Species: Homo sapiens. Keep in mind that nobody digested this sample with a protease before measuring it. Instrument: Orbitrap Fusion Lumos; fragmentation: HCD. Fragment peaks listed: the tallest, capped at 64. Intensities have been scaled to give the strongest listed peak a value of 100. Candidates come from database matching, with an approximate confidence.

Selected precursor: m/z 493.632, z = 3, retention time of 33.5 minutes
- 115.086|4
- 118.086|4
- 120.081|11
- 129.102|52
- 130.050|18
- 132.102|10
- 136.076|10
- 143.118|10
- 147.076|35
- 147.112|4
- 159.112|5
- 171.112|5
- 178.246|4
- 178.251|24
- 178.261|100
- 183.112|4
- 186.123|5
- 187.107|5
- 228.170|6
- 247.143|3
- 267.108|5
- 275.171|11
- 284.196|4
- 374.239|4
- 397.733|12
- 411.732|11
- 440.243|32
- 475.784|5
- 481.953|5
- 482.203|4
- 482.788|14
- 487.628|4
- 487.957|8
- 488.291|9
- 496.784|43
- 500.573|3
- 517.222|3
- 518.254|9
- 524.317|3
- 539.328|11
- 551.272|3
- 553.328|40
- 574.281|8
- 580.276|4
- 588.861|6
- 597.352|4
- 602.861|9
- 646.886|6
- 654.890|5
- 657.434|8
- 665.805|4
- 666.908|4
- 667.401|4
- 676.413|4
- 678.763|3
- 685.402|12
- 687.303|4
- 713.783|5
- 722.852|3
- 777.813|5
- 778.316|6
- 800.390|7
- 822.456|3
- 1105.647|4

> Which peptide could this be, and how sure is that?
GIVRTGTHGLLVKQ
Assignment confidence: 99%

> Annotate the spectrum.
496.784 -> b10++ | 553.328 -> b11++ | 147.076 -> y1 | 440.243 -> b9++ | 130.050 -> y1-NH3 | 685.402 -> b7 | 411.732 -> b8++ | 275.171 -> y2 | 143.118 -> a2 | 488.291 -> precursor-NH3+++ iso1 | 602.861 -> b12++ | 487.957 -> precursor-NH3+++ | 657.434 -> y6 | 171.112 -> b2 | 654.890 -> y12++ | 487.628 -> precursor-H2O+++ | 666.908 -> b13++ | 374.239 -> y3 | 1105.647 -> b11 | 284.196 -> internal-GLL | 822.456 -> b8

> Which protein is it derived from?
Alpha-2-macroglobulin (A2M, P01023), residues 504 to 517.

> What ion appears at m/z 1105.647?
m/z 1105.647 is b11: the first 11 residues (GIVRTGTHGLL), charge 1+.

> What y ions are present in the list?
y1, y2, y3, y6 and y12.